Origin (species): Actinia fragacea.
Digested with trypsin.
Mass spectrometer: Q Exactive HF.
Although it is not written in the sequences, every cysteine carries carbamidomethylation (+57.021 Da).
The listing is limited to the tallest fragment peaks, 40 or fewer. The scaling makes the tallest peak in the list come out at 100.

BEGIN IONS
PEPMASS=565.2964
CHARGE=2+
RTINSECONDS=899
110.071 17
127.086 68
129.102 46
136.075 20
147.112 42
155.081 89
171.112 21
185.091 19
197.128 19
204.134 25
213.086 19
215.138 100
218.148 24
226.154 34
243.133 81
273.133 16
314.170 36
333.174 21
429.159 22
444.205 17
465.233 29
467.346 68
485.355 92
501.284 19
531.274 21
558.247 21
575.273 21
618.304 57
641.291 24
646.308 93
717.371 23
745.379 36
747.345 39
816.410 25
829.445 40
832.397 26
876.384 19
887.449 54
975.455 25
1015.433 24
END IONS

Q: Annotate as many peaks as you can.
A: 147.112 y(1)+, 204.134 y(2)+, 333.174 y(3)+, 575.273 y(5)+, 646.308 y(6)+, 745.379 y(7)+, 816.410 y(8)+, 887.449 y(9)+, 243.133 b(2)+, 314.170 b(3)+, 129.102 y(1)-H2O+, 444.205 y(4)-NH3+, 558.247 y(5)-NH3+, 215.138 a(2)+

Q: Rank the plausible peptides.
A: LEAAVANQEGK 99%

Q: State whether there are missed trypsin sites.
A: None were missed.